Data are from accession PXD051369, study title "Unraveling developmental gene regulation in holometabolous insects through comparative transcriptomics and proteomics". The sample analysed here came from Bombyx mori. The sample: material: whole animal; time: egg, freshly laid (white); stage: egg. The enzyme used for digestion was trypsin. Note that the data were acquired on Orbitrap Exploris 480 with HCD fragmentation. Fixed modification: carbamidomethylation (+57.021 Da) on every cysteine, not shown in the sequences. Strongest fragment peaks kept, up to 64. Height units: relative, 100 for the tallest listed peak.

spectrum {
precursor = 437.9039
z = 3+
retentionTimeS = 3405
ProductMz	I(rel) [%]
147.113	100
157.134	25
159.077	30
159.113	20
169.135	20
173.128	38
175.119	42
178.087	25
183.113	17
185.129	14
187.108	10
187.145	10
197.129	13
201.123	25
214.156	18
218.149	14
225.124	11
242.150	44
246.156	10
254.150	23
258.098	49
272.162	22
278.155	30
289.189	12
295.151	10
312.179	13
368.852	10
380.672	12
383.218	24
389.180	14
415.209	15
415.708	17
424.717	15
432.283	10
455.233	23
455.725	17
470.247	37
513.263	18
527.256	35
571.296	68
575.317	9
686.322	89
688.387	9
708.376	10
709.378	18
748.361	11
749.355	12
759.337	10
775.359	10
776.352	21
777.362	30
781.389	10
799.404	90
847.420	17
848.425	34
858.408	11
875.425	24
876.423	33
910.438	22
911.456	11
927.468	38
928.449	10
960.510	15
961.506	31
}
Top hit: ISALQLDTSAHR
ID confidence: 0.99
Modifications: none | Chemical formula: C55H94N18O19 | Monoisotopic mass: 1310.6943 Da | Precursor error: -3.3 ppm | Precursor neutral mass: 1310.690 Da | Specificity: one end was not made by the enzyme
Matched peaks: 173.128 (a2), 175.119 (y1), 183.113 (b2-H2O), 201.123 (b2), 254.150 (b3-H2O), 272.162 (b3), 295.151 (y2-NH3), 312.179 (y2), 383.218 (y3), 455.233 (y8-H2O++), 455.725 (y8-NH3++), 470.247 (y4), 571.296 (y5), 686.322 (y6), 781.389 (y7-H2O), 799.404 (y7), 910.438 (y8-NH3), 927.468 (y8)